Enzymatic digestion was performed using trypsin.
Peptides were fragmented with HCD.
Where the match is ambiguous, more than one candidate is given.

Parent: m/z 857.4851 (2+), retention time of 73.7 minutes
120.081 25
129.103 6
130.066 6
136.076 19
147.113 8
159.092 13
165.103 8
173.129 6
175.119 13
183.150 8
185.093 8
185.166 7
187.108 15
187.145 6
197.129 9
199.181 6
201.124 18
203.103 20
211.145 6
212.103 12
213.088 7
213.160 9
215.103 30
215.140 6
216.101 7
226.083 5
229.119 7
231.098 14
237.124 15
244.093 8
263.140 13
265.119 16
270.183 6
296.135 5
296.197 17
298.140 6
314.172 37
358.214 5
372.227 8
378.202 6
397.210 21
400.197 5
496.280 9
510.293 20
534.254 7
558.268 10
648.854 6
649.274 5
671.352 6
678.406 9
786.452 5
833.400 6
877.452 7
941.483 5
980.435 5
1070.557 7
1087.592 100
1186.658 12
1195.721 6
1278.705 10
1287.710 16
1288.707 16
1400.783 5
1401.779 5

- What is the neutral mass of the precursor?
  1712.956 Da, where the mass equals 2 times (m/z − 1.00728).

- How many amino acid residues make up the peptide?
  The peptide is 15 residues long.

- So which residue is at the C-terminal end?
  Arginine, written R.

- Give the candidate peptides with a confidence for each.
  DVVITVPIFLNQAER 99%

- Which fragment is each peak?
    175.12 y_1
  877.45 y_7
  1087.59 y_9
  1186.66 y_10
  1287.71 y_11
  1400.78 y_12
  215.10 b_2
  314.17 b_3
  1070.56 y_9-NH3
  510.29 b_5-H2O
  187.11 a_2
  358.21 int PIF
  120.08 immonium F
  1288.71 y_11 iso1
  1401.78 y_12 iso1

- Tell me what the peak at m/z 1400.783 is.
  m/z 1400.783 is due to y_12, that is, the last 12 residues (ITVPIFLNQAER), charge 1+.

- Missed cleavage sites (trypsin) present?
  No site was missed.